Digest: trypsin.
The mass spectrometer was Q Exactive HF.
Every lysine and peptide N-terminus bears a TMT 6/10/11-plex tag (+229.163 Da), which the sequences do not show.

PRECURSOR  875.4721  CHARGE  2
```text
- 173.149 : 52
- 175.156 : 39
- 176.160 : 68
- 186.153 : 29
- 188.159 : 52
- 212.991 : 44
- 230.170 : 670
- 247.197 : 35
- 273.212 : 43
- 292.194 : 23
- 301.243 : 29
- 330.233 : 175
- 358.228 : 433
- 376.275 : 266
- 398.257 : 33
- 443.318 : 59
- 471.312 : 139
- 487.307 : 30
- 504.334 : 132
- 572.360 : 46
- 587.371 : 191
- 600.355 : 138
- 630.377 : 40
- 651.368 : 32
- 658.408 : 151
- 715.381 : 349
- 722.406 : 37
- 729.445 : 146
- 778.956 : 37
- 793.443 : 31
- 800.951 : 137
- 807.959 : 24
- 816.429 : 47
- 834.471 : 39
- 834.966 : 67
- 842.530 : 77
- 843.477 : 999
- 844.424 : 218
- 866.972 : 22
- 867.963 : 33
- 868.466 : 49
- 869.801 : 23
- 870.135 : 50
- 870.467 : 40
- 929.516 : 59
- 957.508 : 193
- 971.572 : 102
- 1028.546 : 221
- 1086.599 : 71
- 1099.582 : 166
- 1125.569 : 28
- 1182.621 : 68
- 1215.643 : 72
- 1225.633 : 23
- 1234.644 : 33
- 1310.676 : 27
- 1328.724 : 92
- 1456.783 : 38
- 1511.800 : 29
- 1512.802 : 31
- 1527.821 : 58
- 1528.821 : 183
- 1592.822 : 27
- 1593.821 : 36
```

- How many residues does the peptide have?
  A total of 11 residues.

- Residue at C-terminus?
  K = lysine.

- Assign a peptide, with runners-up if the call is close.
  QLEDELAAM(+15.99)QK (confidence 0.99)

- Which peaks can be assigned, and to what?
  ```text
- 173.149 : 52 ?
- 175.156 : 39 ?
- 176.160 : 68 ?
- 186.153 : 29 ?
- 188.159 : 52 ?
- 212.991 : 44 ?
- 230.170 : 670 tag ion
- 247.197 : 35 ?
- 273.212 : 43 ?
- 292.194 : 23 ?
- 301.243 : 29 ?
- 330.233 : 175 a1
- 358.228 : 433 b1
- 376.275 : 266 y1
- 398.257 : 33 ?
- 443.318 : 59 a2
- 471.312 : 139 b2
- 487.307 : 30 y2-17
- 504.334 : 132 y2
- 572.360 : 46 a3
- 587.371 : 191 y3-64
- 600.355 : 138 b3
- 630.377 : 40 ?
- 651.368 : 32 y3
- 658.408 : 151 y4-64
- 715.381 : 349 b4
- 722.406 : 37 y4
- 729.445 : 146 y5-64
- 778.956 : 37 ?
- 793.443 : 31 y5
- 800.951 : 137 ?
- 807.959 : 24 ?
- 816.429 : 47 a5
- 834.471 : 39 ?
- 834.966 : 67 ?
- 842.530 : 77 y6-64
- 843.477 : 999 precursor-64^2+
- 844.424 : 218 b5
- 866.972 : 22 ?
- 867.963 : 33 ?
- 868.466 : 49 ?
- 869.801 : 23 ?
- 870.135 : 50 ?
- 870.467 : 40 ?
- 929.516 : 59 a6
- 957.508 : 193 b6
- 971.572 : 102 y7-64
- 1028.546 : 221 b7
- 1086.599 : 71 y8-64
- 1099.582 : 166 b8
- 1125.569 : 28 ?
- 1182.621 : 68 b9-64
- 1215.643 : 72 y9-64
- 1225.633 : 23 ?
- 1234.644 : 33 ?
- 1310.676 : 27 b10-64
- 1328.724 : 92 y10-64
- 1456.783 : 38 ?
- 1511.800 : 29 ?
- 1512.802 : 31 ?
- 1527.821 : 58 ?
- 1528.821 : 183 ?
- 1592.822 : 27 ?
- 1593.821 : 36 ?
```

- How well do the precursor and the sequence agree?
  Theoretical m/z = 875.4765, thus error = -5.0 ppm.

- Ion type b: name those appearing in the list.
  b1, b2, b3, b4, b5, b6, b7 and b8.

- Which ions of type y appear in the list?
  y1, y2, y3, y4 and y5.